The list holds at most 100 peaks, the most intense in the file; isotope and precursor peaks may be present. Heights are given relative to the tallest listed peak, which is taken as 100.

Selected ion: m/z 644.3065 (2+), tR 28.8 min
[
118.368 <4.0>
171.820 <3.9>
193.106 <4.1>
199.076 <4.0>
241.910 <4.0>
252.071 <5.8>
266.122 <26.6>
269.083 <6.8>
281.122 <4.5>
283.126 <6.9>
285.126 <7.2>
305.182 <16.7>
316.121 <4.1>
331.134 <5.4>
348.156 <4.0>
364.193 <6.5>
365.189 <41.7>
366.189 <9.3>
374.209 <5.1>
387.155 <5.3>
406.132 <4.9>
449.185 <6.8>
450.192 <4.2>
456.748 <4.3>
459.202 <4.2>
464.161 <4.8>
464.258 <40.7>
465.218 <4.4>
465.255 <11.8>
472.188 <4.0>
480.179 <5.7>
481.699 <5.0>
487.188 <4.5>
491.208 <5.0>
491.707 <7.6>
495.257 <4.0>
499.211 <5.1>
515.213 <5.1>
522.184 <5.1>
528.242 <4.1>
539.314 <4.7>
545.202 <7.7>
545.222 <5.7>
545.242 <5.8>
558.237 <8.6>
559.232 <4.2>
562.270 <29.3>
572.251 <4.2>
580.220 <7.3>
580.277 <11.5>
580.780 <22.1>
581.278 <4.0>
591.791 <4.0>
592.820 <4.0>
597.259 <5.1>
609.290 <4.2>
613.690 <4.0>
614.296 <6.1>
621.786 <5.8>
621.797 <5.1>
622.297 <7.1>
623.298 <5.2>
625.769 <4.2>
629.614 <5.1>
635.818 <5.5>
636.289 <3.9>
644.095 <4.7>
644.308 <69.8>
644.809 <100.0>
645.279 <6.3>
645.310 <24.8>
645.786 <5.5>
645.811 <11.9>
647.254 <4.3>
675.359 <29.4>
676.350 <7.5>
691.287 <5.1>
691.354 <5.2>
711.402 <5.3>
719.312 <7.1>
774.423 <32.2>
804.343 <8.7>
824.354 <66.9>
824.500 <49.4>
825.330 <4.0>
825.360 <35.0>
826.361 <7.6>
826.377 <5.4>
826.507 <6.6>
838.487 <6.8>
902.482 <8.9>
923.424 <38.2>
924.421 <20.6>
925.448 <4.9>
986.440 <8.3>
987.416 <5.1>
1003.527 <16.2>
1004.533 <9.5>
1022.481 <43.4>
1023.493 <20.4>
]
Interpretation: (cam)-AHVVPC(cam)FDASK
P(correct): 90%
Modified residues: carbamidomethylation on the N-terminus and carbamidomethylation on C6; Calculated monoisotopic mass: 1286.6078 Da; Mass error: -7.2 ppm; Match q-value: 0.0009; From protein: Filamin-A (FLNA, P21333); Protein positions: 1152-1162; Precursor neutral mass: 1286.598 Da; Order not shown by the fragments: P5-D8, A9-K11
Fragment matches: 305.18 [y3] | 824.35 [y7] | 923.42 [y8] | 1022.48 [y9] | 580.28 [y10(2+)] | 266.12 [b2] | 365.19 [b3] | 464.26 [b4] | 644.31 [precursor(2+)] | 366.19 [b3 M+1] | 644.81 [precursor(2+) M+1] | 645.31 [precursor(2+) M+2] | 645.81 [precursor(2+) M+3] | 825.36 [y7 M+1] | 826.36 [y7 M+2] | 924.42 [y8 M+1] | 1023.49 [y9 M+1]

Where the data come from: The biological material was derived from Homo sapiens. Conditions of this sample: strain: FreeStyle 293-F; material: cells; treatment: vehicle (DMSO); time: 10 min. The sample was digested using trypsin.